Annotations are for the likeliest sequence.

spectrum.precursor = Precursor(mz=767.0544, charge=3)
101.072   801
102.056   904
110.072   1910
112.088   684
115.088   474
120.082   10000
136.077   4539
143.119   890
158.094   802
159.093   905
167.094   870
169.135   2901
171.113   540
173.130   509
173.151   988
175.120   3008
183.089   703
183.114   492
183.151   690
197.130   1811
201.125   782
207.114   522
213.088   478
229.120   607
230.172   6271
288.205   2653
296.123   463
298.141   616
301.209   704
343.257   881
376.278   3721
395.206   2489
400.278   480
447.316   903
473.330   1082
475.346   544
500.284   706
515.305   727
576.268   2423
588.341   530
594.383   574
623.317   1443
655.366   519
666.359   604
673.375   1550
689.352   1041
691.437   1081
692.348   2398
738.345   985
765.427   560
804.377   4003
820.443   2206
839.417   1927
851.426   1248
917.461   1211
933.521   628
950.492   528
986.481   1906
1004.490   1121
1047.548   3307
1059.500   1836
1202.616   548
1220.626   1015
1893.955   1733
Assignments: 175.120 = y1 +R | 395.206 = y3 +YG | 623.317 = y5 +LD | 738.345 = y6 +D | 851.426 = y7 +L | 950.492 = y8 +V | 1047.548 = y9 +P | 301.209 = b1 +[+229.1629]-A | 576.268 = b3 +C[+57.0215]D | 689.352 = b4 +I | 804.377 = b5 +D | 917.461 = b6 +L | 1004.490 = b7 +S | 158.094 = y1-NH3 | 986.481 = b7-H2O | 169.135 = PV-CO internal | 173.130 = LS-CO internal | 183.114 = LS-H2O internal | 197.130 = PV internal | 201.125 = LS internal | 229.120 = DI internal | 112.088 = imm R-NH3 | 120.082 = imm F | 136.077 = imm Y | 230.172 = intact tag
Peptide matches: {"[+229.1629]-AC[+57.0215]DIDLSFTPVLDLDYGR": "99%"}
Formula: C99[13C]4H160N23[15N]O33S | Calculated mass: 2298.1405 Da | Precursor mass error: +0.4 ppm | Share of listed intensity explained: 57% | Bond coverage: 13 of 17 | Protein's organism: Cupriavidus necator

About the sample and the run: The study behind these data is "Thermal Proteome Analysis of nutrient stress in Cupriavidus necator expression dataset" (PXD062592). The biological source of the sample is Cupriavidus necator H16. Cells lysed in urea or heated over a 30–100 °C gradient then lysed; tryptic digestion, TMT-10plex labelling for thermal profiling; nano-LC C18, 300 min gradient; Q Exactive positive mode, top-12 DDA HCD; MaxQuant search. Recorded for this sample: strain: H16; material: cells. Protease used: trypsin. Mass spectrometer: Q Exactive. Fragment peaks have been charge-reduced to 1+ wherever their charge could be determined.